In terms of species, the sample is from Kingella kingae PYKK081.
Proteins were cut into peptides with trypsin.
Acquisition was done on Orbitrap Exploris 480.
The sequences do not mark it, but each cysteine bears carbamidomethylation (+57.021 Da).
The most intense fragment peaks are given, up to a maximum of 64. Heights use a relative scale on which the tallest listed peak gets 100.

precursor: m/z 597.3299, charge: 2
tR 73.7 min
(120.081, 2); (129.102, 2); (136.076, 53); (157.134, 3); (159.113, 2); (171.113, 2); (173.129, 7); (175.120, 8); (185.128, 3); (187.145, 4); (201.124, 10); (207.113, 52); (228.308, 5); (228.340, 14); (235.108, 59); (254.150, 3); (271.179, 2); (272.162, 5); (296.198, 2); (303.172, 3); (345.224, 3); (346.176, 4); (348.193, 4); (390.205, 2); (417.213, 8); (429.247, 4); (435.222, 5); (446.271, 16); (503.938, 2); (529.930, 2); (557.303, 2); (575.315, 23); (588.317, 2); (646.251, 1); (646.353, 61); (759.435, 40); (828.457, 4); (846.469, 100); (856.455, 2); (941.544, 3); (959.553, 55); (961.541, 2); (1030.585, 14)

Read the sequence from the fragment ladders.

Given a precursor m/z of 597.3299 and a charge of 2+, the neutral mass equals 1192.645 Da.

y series, reading in from the C-terminus, initial value water plus a proton (19.018):
y1 175.120: +156.102 = R
y3 345.224: +170.104 = a gap, perhaps A + V, or G + L/I
y4 446.271: +101.047 = T
y5 575.315: +129.044 = E
y6 646.353: +71.038 = A
y7 759.435: +113.082 = L/I
y8 846.469: +87.034 = S
y9 959.553: +113.084 = L/I
y10 1030.585: +71.032 = A
Difference between MH+ and the last y ion: 163.07 = Y

b-ion ladder, read starting at the N-terminus, from a single proton (1.007):
b2 235.108: +234.101 = a gap, perhaps A + Y, or F + S, or H + P
b3 348.193: +113.085 = L/I
b4 435.222: +87.029 = S

From these steps alone: YALSLAET[170.104]R. Read L as L or I.

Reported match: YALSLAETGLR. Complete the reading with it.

GL weighs 170.106, for the gap of 170.104.
Peptide mass: 1192.645 Da (calculated).

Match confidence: high
Fragment annotation: 136.076 [immonium Y]; 157.134 [AL-CO internal]; 171.113 [GL internal]; 173.129 [LS-CO internal]; 175.120 [y1]; 185.128 [AL internal]; 201.124 [LS internal]; 207.113 [a2]; 235.108 [b2]; 254.150 [ALS-H2O internal]; 271.179 [y2-NH3]; 272.162 [ALS internal]; 345.224 [y3]; 348.193 [b3]; 417.213 [b4-H2O]; 429.247 [y4-NH3]; 435.222 [b4]; 446.271 [y4]; 557.303 [y5-H2O]; 575.315 [y5]; 646.353 [y6]; 759.435 [y7]; 828.457 [y8-H2O]; 846.469 [y8]; 941.544 [y9-H2O]; 959.553 [y9]; 1030.585 [y10]